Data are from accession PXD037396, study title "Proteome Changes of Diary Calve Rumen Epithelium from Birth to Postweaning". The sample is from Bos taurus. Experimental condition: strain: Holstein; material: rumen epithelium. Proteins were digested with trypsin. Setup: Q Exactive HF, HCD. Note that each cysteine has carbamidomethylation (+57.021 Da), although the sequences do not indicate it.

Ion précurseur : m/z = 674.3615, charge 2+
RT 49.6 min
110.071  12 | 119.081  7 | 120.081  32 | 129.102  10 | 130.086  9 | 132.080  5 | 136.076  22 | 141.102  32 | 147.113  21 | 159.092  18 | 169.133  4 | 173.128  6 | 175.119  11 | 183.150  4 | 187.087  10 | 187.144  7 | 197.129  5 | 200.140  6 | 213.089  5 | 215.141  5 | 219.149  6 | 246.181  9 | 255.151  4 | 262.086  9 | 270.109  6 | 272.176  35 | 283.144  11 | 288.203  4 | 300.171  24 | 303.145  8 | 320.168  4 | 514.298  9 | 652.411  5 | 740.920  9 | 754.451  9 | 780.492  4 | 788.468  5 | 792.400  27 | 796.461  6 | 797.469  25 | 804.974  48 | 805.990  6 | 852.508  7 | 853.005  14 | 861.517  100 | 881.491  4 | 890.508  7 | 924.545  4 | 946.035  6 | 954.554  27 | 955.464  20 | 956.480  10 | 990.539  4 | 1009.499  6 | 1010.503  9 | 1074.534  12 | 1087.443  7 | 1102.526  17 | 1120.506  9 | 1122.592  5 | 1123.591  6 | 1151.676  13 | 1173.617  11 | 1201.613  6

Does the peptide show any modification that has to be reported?
None.

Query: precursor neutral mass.
Take the m/z, subtract 1.00728, multiply what remains by 2, and you get 1346.708 Da.

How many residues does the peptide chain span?
Number of residues: 10.

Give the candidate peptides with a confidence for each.
YRPLFDYFVK 0.99

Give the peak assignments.
mz,ion
147.11,y1+
246.18,y2+
320.17,b2+
792.40,b6+
955.46,b7+
1102.53,b8+
1201.61,b9+
129.10,y1-H2O+
130.09,y1-NH3+
303.15,b2-NH3+
1074.53,a8+
120.08,immonium F
136.08,immonium Y